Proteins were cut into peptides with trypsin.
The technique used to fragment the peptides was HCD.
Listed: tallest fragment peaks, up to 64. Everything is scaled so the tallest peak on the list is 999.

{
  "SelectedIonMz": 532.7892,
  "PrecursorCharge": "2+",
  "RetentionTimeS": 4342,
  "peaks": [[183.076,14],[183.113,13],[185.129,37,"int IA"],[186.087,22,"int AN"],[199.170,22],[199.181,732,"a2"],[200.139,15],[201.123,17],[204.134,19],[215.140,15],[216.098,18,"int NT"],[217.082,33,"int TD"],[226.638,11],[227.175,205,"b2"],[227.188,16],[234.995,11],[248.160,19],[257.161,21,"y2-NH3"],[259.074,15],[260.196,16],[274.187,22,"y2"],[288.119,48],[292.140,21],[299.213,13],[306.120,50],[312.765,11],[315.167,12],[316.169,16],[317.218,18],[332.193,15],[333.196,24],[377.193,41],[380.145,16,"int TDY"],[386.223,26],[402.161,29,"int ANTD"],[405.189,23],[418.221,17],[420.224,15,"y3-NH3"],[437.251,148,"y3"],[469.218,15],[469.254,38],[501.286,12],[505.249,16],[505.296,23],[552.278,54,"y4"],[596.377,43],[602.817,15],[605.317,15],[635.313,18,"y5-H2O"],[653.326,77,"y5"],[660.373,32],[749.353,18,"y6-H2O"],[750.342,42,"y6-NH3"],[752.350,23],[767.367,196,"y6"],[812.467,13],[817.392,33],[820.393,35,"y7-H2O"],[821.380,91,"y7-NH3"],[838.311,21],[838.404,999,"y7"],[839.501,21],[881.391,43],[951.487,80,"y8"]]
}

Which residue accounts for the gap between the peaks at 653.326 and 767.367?
A residue mass of 114.043, that of asparagine (N), matches the observed gap of 114.041.

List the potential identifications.
- LIANTDYVR (confident)

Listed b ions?
b2.